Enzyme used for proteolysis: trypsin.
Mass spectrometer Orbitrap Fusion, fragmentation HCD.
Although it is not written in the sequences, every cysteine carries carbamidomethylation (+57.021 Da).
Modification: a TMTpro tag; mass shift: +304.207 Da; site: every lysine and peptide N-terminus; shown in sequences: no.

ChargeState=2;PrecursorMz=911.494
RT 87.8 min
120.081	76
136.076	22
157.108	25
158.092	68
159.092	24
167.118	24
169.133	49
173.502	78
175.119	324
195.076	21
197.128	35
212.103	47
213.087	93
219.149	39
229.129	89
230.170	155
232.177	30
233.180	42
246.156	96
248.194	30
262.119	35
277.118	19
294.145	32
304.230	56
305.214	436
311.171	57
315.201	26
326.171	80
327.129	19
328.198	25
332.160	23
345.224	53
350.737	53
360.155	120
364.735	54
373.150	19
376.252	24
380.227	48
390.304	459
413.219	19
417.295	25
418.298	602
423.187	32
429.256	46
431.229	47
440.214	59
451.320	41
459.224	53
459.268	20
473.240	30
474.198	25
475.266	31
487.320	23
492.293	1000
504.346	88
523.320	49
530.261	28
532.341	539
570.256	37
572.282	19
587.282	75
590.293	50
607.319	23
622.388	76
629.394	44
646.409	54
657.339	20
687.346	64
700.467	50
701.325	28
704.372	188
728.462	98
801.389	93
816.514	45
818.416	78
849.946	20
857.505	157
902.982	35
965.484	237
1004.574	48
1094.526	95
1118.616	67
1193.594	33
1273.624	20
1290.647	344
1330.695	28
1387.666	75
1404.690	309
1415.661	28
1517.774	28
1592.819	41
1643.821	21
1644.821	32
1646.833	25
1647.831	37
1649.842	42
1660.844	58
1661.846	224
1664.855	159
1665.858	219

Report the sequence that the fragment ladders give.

With m/z 911.494 and charge 2+, the precursor has a neutral mass of 1820.973 Da.

Take water plus a proton (19.018) as the start and read the y series from the C-terminus:
y1 175.119: +156.101 = R
y2 246.156: +71.037 = A
y3 345.224: +99.068 = V
y4 492.293: +147.069 = F
y5 607.319: +115.026 = D
y6 704.372: +97.053 = P
y7 818.416: +114.044 = N
y8 965.484: +147.068 = F
y9 1094.526: +129.042 = E
y10 1193.594: +99.068 = V
y11 1290.647: +97.053 = P
y12 1404.690: +114.043 = N
End of the y ladder to MH+: 417.29 = L/I with the terminal +304.21

The b series goes from the N-terminus, and its starting value is a proton (1.007):
b1 418.298: +417.291 = L/I with the terminal +304.21
b2 532.341: +114.043 = N
b3 629.394: +97.053 = P
b4 728.462: +99.068 = V
b5 857.505: +129.043 = E
b6 1004.574: +147.069 = F
b7 1118.616: +114.042 = N
b9 1330.695: +212.079 = tentatively D + P, order unknown

The matched sequence, INPVEFNPDFVAR, has a theoretical mass of 1820.975 Da. The masses do not tell L from I, so that choice is not read from the ladders.

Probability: 99%
Peak labels:
120.08 → F immonium
157.11 → y(1)-H2O
158.09 → y(1)-NH3
169.13 → PV-CO internal
175.12 → y(1)
197.13 → PV internal
212.10 → NP internal
213.09 → PD internal
229.13 → y(2)-NH3
246.16 → y(2)
262.12 → FN internal
277.12 → EF internal
305.21 → cleaved tag
311.17 → NPV internal
326.17 → PVE internal
327.13 → NPD internal
328.20 → y(3)-NH3
345.22 → y(3)
360.16 → PDF internal
390.30 → a(1)
418.30 → b(1)
440.21 → NPVE internal
459.22 → PDFV internal
473.24 → PVEF internal
474.20 → FNPD internal
475.27 → y(4)-NH3
492.29 → y(4)
504.35 → a(2)
530.26 → PDFVA internal
532.34 → b(2)
587.28 → PVEFN internal
590.29 → y(5)-NH3
607.32 → y(5)
629.39 → b(3)
687.35 → y(6)-NH3
700.47 → a(4)
704.37 → y(6)
728.46 → b(4)
801.39 → y(7)-NH3
818.42 → y(7)
857.51 → b(5)
902.98 → parent-NH3 2+
965.48 → y(8)
1004.57 → b(6)
1094.53 → y(9)
1118.62 → b(7)
1193.59 → y(10)
1273.62 → y(11)-NH3
1290.65 → y(11)
1330.70 → b(9)
1387.67 → y(12)-NH3
1404.69 → y(12)